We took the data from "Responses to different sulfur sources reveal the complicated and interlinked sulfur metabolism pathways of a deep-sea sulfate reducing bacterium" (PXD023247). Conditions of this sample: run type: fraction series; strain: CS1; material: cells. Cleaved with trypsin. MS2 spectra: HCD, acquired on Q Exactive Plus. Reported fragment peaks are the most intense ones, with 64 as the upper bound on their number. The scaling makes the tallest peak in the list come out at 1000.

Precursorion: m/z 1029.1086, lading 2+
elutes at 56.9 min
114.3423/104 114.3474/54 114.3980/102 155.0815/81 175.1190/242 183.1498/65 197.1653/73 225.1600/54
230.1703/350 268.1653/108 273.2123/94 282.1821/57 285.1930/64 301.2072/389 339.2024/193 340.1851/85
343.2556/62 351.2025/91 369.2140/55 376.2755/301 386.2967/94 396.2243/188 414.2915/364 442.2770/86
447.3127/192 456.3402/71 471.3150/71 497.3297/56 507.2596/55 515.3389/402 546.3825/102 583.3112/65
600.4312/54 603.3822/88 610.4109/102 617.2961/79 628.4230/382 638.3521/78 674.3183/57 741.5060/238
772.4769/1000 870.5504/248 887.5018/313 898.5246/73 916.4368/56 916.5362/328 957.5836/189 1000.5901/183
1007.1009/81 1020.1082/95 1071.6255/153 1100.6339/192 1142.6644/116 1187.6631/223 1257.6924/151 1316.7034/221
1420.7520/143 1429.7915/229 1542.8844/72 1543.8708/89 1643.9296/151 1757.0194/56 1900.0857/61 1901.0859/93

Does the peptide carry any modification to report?
Yes, specifically a TMT 6/10/11-plex tag on the N-terminus.

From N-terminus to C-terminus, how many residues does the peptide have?
17 residues in total.

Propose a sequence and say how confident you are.
(tmt)-ALTIIESPSLAELTTLR [firm]

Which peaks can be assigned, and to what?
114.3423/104 [none] 114.3474/54 [none] 114.3980/102 [none] 155.0815/81 [none] 175.1190/242 [y1] 183.1498/65 [none] 197.1653/73 [none] 225.1600/54 [none]
230.1703/350 [whole tag] 268.1653/108 [none] 273.2123/94 [a1] 282.1821/57 [none] 285.1930/64 [none] 301.2072/389 [b1] 339.2024/193 [none] 340.1851/85 [none]
343.2556/62 [none] 351.2025/91 [none] 369.2140/55 [int PSLA] 376.2755/301 [none] 386.2967/94 [a2] 396.2243/188 [none] 414.2915/364 [b2] 442.2770/86 [none]
447.3127/192 [none] 456.3402/71 [none] 471.3150/71 [none] 497.3297/56 [b3-18] 507.2596/55 [none] 515.3389/402 [b3] 546.3825/102 [none] 583.3112/65 [none]
600.4312/54 [a4] 603.3822/88 [y5] 610.4109/102 [b4-18] 617.2961/79 [none] 628.4230/382 [b4] 638.3521/78 [none] 674.3183/57 [none] 741.5060/238 [b5]
772.4769/1000 [none] 870.5504/248 [b6] 887.5018/313 [none] 898.5246/73 [none] 916.4368/56 [none] 916.5362/328 [none] 957.5836/189 [b7] 1000.5901/183 [none]
1007.1009/81 [none] 1020.1082/95 [p-18^2+] 1071.6255/153 [none] 1100.6339/192 [y10] 1142.6644/116 [none] 1187.6631/223 [y11] 1257.6924/151 [none] 1316.7034/221 [y12]
1420.7520/143 [none] 1429.7915/229 [y13] 1542.8844/72 [y14] 1543.8708/89 [none] 1643.9296/151 [y15] 1757.0194/56 [y16] 1900.0857/61 [none] 1901.0859/93 [none]

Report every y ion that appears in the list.
y1, y5, y10, y11, y12, y13, y14, y15 and y16.